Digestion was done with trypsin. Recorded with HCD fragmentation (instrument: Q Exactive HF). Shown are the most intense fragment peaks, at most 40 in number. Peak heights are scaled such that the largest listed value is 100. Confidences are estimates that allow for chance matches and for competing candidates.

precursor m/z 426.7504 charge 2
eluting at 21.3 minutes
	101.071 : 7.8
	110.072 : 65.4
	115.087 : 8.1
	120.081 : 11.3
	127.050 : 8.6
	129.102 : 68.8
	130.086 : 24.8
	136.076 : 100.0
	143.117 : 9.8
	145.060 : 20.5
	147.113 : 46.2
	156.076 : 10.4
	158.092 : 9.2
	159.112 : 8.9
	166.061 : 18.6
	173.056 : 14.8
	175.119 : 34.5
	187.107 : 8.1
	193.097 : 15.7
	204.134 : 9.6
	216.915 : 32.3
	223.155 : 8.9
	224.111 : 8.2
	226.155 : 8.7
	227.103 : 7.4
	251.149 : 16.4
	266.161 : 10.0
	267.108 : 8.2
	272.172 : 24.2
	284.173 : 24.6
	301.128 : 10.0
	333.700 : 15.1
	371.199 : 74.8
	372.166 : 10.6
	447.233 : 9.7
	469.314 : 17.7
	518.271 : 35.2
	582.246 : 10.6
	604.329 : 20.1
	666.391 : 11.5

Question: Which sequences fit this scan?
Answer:
#1 VSPVVSHK (very high, 98%)

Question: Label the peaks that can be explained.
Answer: 110.072 = imm H, 129.102 = y1-H2O, 130.086 = y1-NH3, 147.113 = y1, 159.112 = a2, 187.107 = b2, 266.161 = y2-H2O, 284.173 = y2, 333.700 = y6++, 371.199 = y3, 666.391 = y6

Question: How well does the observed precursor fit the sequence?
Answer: We calculate m/z 426.7505, so the error is -0.3 ppm.